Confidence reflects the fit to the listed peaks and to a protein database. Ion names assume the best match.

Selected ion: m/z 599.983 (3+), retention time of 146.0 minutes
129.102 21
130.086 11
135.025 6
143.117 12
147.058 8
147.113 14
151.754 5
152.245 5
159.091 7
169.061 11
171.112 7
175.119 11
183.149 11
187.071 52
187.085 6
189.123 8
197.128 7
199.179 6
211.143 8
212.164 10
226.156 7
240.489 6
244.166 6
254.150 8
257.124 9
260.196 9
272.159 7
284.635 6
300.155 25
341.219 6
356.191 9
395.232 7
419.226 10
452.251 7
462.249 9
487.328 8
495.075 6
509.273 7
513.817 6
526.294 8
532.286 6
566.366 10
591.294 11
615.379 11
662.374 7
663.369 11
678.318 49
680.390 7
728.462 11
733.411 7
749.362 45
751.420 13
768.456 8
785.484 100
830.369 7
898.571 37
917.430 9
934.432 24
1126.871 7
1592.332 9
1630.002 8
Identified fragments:
  175.119 y1 +R
  462.249 y3 +C(+71.04)L
  591.294 y4 +E
  678.318 y5 +S
  749.362 y6 +A
  934.432 y8 +GQ
  680.390 b6
  751.420 b7 +A
  917.430 y8-NH3
  419.226 b4-NH3
  662.374 b6-H2O
  733.411 b7-H2O
  257.124 internal-GQA
Best match: QPPLMLALGQASEC(+71.04)LR
Certainty: medium, 75%

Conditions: The biological material was derived from Mus musculus. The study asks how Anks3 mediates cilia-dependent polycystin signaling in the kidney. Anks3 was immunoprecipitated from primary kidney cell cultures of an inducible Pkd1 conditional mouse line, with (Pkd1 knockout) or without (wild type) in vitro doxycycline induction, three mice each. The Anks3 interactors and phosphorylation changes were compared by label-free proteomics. Anti-Anks3 immunoprecipitation with Protein G magnetic beads; SDS-PAGE, 75 kDa band excised, in-gel reduction, alkylation and trypsin digestion; nanoACQUITY C18 nanoLC, Orbitrap HCD MS/MS, label-free quantitation, triplicate injections. Conditions of this sample: strain: Pkd1 flox/flox; Pax8rtTA; TetOCre; material: primary kidney cell culture; extract: anti-Anks3 immunoprecipitate, 75 kDa gel band. Digestion enzyme: trypsin. Instrument | Q Exactive Plus.